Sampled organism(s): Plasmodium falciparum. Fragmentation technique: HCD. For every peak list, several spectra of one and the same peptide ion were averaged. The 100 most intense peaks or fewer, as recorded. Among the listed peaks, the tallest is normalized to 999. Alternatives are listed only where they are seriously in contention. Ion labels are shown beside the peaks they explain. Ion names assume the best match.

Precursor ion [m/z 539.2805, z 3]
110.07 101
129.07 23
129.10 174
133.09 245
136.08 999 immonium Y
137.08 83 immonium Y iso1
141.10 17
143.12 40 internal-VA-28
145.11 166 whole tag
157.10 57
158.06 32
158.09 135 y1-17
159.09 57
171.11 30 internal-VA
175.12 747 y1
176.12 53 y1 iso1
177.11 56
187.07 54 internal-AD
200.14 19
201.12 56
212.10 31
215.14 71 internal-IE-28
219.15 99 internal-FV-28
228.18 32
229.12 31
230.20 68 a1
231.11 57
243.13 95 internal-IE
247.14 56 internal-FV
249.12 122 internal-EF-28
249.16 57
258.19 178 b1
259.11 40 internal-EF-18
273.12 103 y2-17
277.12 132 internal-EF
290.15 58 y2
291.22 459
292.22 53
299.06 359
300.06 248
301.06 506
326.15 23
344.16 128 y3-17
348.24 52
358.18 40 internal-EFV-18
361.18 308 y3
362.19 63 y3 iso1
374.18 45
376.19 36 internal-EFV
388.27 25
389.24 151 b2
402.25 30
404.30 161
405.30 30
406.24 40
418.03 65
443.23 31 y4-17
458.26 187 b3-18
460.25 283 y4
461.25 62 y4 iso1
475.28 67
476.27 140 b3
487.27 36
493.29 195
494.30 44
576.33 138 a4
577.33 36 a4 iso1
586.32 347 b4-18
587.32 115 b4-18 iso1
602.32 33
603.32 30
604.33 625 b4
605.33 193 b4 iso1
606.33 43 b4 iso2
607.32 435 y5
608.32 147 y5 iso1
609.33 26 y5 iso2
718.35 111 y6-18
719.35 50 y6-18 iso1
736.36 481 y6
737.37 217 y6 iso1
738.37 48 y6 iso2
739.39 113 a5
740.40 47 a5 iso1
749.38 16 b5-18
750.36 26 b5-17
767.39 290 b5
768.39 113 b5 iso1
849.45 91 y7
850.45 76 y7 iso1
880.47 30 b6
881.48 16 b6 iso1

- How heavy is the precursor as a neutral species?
  Neutral mass = 3 × (m/z − 1.00728) = 1614.820 Da.

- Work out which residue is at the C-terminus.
  Arginine (R).

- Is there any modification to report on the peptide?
  Yes, the following: an iTRAQ 4-plex tag on the N-terminus.

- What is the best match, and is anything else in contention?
  (+144.10)-LMSQYIEFVADR, almost certain

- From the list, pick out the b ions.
  b1, b2, b3, b4, b5 and b6.